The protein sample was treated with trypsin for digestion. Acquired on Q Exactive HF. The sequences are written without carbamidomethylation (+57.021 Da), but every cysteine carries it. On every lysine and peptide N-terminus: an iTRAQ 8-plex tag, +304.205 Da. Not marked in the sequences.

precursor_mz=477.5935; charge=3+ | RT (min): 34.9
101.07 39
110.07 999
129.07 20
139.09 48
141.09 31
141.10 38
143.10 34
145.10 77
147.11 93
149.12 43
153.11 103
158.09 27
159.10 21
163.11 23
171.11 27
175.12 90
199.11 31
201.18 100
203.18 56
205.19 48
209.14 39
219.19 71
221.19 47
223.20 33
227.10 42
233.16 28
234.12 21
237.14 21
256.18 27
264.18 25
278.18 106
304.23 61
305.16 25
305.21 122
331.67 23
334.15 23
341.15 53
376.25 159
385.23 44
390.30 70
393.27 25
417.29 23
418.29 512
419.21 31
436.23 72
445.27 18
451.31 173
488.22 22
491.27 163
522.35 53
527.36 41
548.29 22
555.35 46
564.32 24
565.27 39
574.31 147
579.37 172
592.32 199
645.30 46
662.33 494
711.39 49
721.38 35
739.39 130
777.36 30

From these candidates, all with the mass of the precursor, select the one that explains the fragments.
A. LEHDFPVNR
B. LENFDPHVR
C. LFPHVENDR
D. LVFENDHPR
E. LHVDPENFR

E.

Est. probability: 99%
Marked peaks: imm(H) (110.07); y1-NH3 (158.09); y1 (175.12); PE-CO internal (199.11); HV-CO internal (209.14); PE internal (227.10); HV internal (237.14); b2++ (278.18); y2-NH3 (305.16); y5++ (331.67); PEN internal (341.15); b4++ (385.23); a1 (390.30); b1 (418.29); y3-NH3 (419.21); y3 (436.23); a2 (527.36); b2 (555.35); y4 (565.27); y5-NH3 (645.30); y5 (662.33); y6 (777.36)